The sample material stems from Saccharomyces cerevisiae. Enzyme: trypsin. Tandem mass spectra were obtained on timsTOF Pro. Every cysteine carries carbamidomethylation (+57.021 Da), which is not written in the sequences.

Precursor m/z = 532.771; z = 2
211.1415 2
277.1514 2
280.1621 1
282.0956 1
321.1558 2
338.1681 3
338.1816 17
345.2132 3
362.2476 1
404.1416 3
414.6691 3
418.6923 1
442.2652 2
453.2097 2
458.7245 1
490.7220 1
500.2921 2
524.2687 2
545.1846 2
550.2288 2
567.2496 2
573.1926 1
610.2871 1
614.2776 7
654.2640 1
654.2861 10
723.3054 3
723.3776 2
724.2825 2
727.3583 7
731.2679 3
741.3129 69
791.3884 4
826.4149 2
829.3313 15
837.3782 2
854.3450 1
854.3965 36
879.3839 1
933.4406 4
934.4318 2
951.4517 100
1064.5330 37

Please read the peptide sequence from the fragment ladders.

Neutral precursor mass: 1063.527 Da, from m/z 532.771 at charge 2+.

y series, C-terminal residue first, counted from water plus a proton (19.018):
y2 338.1816: +319.1638 = a gap that could be R + Y
y3 453.2097: +115.0281 = D
y4 567.2496: +114.0399 = N
y5 654.2861: +87.0365 = S
y6 741.3129: +87.0268 = S
y7 854.3965: +113.0836 = L/I
y8 951.4517: +97.0552 = P
Taking the last y ion from MH+ leaves 113.08 = L/I

Start at 1.007 (a proton) and follow the b series from the N-terminus:
b2 211.1415: +210.1342 = a gap that could be L/I + P
b? 727.3583: +516.2168 = unidentified residues
Last b ion to MH+ minus water: 319.17 = a gap that could be R + Y

That gives LPLSSND<gap 319.1638>; these steps do not settle the rest. Mass does not tell L from I, so L stands for either.

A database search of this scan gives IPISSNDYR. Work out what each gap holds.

319.1638: YR, 319.164 by calculation
Peptide mass: 1063.530 Da (calculated).

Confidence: very high, 99%
Ions assigned: y2 338.1816; y3 453.2097; y4 567.2496; y5 654.2861; y6 741.3129; y7 854.3965; y8 951.4517; b2 211.1415; b7 727.3583; y2-NH3 321.1558; y4-NH3 550.2288; y6-H2O 723.3054; y6-NH3 724.2825; y7-NH3 837.3782; y7-H2O²⁺ 418.6923; y8-H2O 933.4406; y8-NH3 934.4318; p 1064.5330; internal-SSND 404.1416; internal-PISSND 614.2776